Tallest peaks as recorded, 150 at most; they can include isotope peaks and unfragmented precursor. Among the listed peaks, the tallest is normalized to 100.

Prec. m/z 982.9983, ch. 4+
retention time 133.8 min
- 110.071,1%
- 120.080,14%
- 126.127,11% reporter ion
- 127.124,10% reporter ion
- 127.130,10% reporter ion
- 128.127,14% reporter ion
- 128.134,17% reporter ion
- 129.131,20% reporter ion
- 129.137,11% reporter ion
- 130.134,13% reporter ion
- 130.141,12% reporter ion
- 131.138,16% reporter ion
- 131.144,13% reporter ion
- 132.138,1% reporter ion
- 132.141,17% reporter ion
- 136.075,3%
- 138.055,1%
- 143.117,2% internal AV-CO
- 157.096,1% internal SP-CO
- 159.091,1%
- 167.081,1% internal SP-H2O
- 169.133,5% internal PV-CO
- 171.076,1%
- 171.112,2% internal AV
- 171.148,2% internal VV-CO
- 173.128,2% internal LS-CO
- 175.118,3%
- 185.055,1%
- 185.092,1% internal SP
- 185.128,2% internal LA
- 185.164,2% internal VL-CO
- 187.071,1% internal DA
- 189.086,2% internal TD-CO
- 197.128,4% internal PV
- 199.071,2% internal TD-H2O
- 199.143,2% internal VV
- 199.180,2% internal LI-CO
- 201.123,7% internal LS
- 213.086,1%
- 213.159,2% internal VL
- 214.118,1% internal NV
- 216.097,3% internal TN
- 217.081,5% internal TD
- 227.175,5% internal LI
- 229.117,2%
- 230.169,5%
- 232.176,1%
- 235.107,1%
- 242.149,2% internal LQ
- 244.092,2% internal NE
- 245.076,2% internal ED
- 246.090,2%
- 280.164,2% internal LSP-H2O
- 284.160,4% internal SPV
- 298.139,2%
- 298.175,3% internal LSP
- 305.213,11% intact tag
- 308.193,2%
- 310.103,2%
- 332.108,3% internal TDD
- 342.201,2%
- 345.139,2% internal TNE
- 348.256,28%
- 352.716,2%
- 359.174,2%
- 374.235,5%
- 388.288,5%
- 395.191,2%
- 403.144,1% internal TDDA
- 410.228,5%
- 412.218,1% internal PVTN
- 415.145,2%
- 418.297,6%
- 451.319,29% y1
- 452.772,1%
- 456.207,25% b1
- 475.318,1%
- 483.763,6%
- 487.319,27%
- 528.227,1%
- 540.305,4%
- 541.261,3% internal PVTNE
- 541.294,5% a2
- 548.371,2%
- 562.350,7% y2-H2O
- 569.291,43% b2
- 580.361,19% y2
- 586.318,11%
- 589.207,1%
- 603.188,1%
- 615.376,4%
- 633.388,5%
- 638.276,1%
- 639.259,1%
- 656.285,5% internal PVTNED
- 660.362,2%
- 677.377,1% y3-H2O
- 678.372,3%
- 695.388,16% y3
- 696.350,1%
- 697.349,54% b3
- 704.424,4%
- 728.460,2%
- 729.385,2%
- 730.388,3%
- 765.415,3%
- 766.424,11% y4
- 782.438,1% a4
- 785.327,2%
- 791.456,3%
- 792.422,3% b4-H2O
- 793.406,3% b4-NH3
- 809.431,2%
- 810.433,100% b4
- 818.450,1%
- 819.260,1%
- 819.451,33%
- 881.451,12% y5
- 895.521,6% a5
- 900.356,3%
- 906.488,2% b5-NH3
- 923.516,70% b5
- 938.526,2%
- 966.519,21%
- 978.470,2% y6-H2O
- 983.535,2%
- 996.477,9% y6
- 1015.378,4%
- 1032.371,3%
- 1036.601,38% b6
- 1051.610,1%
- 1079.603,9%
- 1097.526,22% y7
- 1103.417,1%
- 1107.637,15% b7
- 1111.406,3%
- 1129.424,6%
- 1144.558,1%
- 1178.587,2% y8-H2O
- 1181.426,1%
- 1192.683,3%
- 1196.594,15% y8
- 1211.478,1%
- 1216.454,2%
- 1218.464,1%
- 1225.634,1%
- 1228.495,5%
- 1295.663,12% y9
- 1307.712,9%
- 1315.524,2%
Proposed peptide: [+304.2071]-C[+47.9847]LQLILAVLSPVTNEDEDDNVVVTDDADEK[+304.2071] (highly likely)
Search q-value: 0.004
Taxon: Mus musculus
Neutral mass: 3927.964 Da

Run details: Organism: Mus musculus. Conditions of this sample: material: chondrocytes; extract: total protein (unenriched); fraction: 11. The digestion used trypsin. Acquired on Orbitrap Fusion Lumos.